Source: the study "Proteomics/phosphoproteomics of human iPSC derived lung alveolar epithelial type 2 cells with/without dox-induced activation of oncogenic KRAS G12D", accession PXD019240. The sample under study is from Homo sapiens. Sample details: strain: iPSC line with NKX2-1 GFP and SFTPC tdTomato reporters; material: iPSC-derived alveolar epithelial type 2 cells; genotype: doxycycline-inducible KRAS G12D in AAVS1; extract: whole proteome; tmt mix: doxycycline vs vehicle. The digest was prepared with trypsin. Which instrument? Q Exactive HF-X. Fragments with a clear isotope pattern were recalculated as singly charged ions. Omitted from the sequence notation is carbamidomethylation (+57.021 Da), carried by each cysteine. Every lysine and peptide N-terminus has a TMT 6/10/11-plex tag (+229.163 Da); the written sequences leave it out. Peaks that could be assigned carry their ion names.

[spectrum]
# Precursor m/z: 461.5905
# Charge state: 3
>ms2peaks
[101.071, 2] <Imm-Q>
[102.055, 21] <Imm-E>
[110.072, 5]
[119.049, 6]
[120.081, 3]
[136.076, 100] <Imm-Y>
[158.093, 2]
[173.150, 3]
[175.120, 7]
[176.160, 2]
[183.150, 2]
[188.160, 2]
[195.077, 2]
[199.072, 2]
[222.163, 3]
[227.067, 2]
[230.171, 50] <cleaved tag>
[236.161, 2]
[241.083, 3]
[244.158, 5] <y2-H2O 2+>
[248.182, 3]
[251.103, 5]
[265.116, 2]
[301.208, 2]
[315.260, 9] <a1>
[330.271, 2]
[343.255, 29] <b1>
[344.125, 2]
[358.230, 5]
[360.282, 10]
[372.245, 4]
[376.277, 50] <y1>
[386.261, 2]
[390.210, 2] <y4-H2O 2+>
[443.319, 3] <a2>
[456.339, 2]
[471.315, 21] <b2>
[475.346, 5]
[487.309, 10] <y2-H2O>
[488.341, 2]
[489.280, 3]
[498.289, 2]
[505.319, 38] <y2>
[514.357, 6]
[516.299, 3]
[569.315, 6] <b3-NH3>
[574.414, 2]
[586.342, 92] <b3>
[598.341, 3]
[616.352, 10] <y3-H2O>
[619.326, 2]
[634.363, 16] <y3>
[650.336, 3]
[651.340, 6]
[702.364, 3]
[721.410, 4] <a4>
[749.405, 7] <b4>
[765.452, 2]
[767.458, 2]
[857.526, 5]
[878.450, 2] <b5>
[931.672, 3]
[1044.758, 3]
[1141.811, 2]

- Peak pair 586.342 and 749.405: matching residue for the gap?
  Difference 163.063, in line with tyrosine (Y) (residue mass 163.063).

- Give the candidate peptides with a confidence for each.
  - LQDYEEK, 99%